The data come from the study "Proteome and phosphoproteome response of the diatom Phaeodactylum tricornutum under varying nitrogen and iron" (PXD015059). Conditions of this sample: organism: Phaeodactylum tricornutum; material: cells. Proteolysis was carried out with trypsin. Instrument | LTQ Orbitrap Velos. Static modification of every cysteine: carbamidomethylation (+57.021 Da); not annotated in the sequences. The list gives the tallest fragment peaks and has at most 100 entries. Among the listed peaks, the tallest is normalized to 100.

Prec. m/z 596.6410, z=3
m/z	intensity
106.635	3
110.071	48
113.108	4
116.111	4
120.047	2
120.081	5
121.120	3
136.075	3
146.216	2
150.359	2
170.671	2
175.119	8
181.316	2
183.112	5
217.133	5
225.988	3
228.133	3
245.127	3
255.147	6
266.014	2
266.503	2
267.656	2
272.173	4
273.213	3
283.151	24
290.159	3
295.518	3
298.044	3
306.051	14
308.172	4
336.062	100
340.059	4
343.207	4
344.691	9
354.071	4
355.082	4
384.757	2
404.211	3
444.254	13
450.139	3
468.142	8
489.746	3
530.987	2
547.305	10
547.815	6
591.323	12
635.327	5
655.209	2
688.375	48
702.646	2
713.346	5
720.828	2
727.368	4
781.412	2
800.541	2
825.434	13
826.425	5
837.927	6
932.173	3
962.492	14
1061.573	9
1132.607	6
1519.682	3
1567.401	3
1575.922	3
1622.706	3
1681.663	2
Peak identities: {"175.119": "y1", "272.173": "y2", "343.207": "y3", "444.254": "y4", "591.323": "y5", "688.375": "y6", "344.691": "y6^2", "825.434": "y7", "962.492": "y8", "1061.573": "y9", "1132.607": "y10", "635.327": "y11^2", "228.133": "b2", "826.425": "b8", "255.147": "y2-NH3", "404.211": "y7-H2O^2", "217.133": "internal-PF-CO", "245.127": "internal-PF", "308.172": "internal-HAV", "110.071": "immonium H", "120.081": "immonium F"}
Assignment: INGSFHAVHHPFTAPR, 99%
Mods: none; Elemental formula: C82H118N26O20; Backbone bonds with an ion: 12 of 15; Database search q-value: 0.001; Neutral mass: 1786.901 Da